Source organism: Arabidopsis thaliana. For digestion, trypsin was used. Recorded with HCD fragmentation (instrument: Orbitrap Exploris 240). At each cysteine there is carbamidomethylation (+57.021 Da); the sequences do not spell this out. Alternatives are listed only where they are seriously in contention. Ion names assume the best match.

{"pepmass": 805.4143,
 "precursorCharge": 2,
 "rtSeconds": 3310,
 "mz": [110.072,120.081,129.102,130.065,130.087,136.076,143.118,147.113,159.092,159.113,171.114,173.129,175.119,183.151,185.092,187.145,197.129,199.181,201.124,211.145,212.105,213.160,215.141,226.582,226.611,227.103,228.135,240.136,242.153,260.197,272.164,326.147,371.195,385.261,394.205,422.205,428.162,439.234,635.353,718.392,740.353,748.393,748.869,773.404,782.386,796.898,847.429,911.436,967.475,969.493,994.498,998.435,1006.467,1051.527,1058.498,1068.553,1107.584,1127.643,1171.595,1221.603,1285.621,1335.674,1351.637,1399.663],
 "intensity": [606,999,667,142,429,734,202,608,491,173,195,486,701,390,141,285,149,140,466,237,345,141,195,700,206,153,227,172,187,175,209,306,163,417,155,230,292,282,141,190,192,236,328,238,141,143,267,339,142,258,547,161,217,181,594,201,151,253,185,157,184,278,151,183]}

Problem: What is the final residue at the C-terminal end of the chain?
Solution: Arginine, R.

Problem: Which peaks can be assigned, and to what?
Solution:
  175.119 y1
  385.261 y3
  635.353 y5
  782.386 y6
  911.436 y7
  1058.498 y8
  1171.595 y9
  1285.621 y10
  1399.663 y11
  748.869 y12^2
  211.145 b2
  439.234 b4
  718.392 y6-CH4SO
  994.498 y8-CH4SO
  1107.584 y9-CH4SO
  1335.674 y11-CH4SO
  740.353 y12-NH3^2
  422.205 b4-NH3
  183.151 a2
  796.898 p-NH3^2
  326.147 int(PNN)
  120.081 F immonium
  136.076 Y immonium

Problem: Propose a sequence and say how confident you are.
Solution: LPNNLFEM[+15.9949]SYPLR (firm)

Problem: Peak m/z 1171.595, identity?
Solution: It is y9 at m/z 1171.595: the last 9 residues (LFEMSYPLR), charge 1+.